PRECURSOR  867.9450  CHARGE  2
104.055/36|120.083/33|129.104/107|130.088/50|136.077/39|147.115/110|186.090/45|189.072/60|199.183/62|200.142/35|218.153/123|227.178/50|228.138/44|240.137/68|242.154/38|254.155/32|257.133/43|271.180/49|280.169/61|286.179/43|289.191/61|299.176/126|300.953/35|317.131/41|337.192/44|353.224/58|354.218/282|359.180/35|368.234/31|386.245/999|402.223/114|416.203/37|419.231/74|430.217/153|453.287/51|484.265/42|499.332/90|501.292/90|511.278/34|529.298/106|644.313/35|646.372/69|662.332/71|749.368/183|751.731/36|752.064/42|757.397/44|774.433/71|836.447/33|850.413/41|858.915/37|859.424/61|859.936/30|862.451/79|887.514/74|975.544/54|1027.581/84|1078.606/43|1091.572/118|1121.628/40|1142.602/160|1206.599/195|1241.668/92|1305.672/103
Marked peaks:
386.245	y4
1206.599	y11
1142.602	y11-CH4SO
430.217	b5
299.176	b4
218.153	y2
1091.572	y10
402.223	a5
147.115	y1
129.104	y1-H2O
1305.672	y12
1241.668	y12-CH4SO
499.332	y5
1027.581	y10-CH4SO
887.514	y8
774.433	y7
646.372	y6
240.137	int(PAA)
859.424	parent-NH3++
289.191	y3
189.072	int(GM)
353.224	int(IPAA)
130.088	y1-NH3
271.180	y3-H2O
228.138	int(GLG)
757.397	y7-NH3
242.154	b3
104.055	imm. M
200.142	y2-H2O
644.313	b7
359.180	int(GLGM)
511.278	b6-H2O
368.234	y4-H2O
Rank 1: AGLGMVDGM[Oxidation]LQM[Oxidation]IPAAK
Assignment confidence: 0.99
Elemental formula: C73H127N19O23S3
Calculated mass: 1733.8514 Da
Precursor mass error: +13.8 ppm
Explained intensity: 65%
Bonds covered: 13 of 16
Protein: Uracil phosphoribosyltransferase (upp, A0A2R7ZYI6)

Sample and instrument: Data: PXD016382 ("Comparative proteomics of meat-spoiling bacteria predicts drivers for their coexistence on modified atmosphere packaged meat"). Conditions of this sample: material: bacterial cells; medium: meat simulation medium; time: exponential growth phase. Peptides were produced with trypsin as the protease. Measured on Q Exactive HF-X (HCD).